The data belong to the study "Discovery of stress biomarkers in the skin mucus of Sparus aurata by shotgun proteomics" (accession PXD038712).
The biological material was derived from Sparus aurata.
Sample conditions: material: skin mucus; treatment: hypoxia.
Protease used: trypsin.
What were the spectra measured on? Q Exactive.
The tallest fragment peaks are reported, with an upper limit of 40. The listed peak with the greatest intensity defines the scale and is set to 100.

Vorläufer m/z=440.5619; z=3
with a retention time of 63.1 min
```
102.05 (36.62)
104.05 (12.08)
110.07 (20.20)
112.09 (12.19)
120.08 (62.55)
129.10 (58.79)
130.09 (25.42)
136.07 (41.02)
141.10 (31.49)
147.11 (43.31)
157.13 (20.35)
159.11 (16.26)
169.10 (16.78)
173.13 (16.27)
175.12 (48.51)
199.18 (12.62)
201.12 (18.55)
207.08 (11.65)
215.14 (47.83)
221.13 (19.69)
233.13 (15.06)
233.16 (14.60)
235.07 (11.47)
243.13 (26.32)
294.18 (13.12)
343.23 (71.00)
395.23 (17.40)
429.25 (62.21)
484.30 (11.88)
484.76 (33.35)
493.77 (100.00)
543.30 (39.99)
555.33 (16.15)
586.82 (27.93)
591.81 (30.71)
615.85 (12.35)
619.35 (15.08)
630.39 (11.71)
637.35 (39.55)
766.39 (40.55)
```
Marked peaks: 175.12 [y1 +R]; 343.23 [y6^2]; 429.25 [y8^2 +GD]; 493.77 [y9^2 +E]; 543.30 [y10^2 +V]; 586.82 [y11^2 +S]; 235.07 [b2 +M[Oxidation]S]; 484.30 [y4-NH3]; 555.33 [y5-NH3]; 484.76 [y9-H2O^2]; 207.08 [a2]; 102.05 [immonium E]; 104.05 [immonium M]; 112.09 [immonium R-NH3]
Sequence: M[Oxidation]SVEGDIAGLRR (99%)
Modifications: oxidation on M1
Calculated mass: 1318.6663 Da
Mass error: -1.9 ppm
Share of listed intensity explained: 42%
Cleavages seen: 6 of 11
Source protein: Keratin 97 (LOC115578798, A0A671TRP5)
Species: Sparus aurata
Order not shown by the fragments: G5-D6, I7-R11